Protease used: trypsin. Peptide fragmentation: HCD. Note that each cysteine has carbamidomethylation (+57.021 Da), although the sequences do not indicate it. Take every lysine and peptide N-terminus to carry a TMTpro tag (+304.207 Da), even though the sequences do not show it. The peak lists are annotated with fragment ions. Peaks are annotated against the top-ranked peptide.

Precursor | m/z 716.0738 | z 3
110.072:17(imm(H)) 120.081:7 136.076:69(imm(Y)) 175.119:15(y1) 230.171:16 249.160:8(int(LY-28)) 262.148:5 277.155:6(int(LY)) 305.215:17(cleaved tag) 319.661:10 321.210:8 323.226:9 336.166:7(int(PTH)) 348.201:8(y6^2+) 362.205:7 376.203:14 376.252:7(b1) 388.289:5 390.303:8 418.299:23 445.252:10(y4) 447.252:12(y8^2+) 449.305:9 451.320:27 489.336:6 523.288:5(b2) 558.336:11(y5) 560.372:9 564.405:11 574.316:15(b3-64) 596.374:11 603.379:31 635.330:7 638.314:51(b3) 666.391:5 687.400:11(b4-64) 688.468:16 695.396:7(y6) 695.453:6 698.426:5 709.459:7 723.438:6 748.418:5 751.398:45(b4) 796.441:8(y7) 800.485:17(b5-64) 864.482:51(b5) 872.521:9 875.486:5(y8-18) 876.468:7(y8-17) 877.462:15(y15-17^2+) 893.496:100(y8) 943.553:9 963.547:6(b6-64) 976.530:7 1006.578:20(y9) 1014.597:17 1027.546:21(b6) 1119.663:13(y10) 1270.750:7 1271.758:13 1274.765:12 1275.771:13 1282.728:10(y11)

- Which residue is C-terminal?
  Arginine (R)

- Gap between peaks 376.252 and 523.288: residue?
  The two peaks differ by 147.036; this matches methionine (M) with oxidation, residue mass 147.035.

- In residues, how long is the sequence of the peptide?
  16 residues in total.

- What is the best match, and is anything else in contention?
  AM(ox)DLLYILPTHIQAAR
ID confidence: high

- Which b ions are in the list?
  b1, b2, b3, b4, b5 and b6.

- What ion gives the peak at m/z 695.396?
  The peak at m/z 695.396 belongs to y6, i.e. the last 6 residues (HIQAAR), charge 1+.

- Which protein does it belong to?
  Carnitine O-palmitoyltransferase 1, liver isoform (CPT1A, P50416, Homo sapiens), residues 256 to 271.